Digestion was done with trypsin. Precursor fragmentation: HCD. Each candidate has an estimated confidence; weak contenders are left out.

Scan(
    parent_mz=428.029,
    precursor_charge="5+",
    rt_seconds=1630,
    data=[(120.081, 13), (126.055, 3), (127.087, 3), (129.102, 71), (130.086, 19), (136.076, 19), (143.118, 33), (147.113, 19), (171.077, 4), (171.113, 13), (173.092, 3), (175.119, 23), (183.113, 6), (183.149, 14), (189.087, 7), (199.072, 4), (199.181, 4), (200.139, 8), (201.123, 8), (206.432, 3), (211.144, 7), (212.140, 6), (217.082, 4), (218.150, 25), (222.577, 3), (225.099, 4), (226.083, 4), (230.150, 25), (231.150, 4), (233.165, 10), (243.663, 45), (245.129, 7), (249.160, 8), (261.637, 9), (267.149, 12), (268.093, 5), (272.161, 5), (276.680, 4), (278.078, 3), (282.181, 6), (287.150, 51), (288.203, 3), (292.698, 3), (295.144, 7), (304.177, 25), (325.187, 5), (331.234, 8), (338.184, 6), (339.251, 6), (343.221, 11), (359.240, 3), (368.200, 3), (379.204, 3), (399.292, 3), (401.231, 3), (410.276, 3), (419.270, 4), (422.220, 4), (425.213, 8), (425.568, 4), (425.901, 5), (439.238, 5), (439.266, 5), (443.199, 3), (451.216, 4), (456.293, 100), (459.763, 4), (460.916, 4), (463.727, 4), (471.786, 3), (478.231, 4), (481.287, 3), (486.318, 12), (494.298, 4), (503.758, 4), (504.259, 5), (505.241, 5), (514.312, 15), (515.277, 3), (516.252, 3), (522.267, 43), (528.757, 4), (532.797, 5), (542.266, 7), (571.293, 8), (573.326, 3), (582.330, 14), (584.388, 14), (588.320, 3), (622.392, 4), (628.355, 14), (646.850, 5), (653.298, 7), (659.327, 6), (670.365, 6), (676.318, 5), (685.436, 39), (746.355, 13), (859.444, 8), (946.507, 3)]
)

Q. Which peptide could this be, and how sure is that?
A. FRPLNESEVNRGDKYIAK (prob. 0.99)

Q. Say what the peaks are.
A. y1+ 147.113; y2+ 218.150; y3+ 331.234; y4+ 494.298; y5+ 622.392; y9++ 532.797; y10++ 582.330; y11++ 646.850; b2+ 304.177; b3+ 401.231; b4+ 514.312; b5+ 628.355; b6++ 379.204; y1-H2O+ 129.102; y1-NH3+ 130.086; y2-H2O+ 200.139; y2-NH3+ 201.123; y10-H2O++ 573.326; y15-H2O++ 859.444; b2-NH3+ 287.150; b8-H2O++ 478.231; a4+ 486.318; internal PLN 325.187; internal NRGD 443.199; internal RPLN 481.287; immonium F 120.081; immonium Y 136.076

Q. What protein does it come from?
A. Kinesin-1 heavy chain (KIF5B, P33176), residues 15 to 32.

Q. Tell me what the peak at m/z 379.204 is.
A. m/z 379.204 is due to b6++, that is, the first 6 residues (FRPLNE), charge 2+.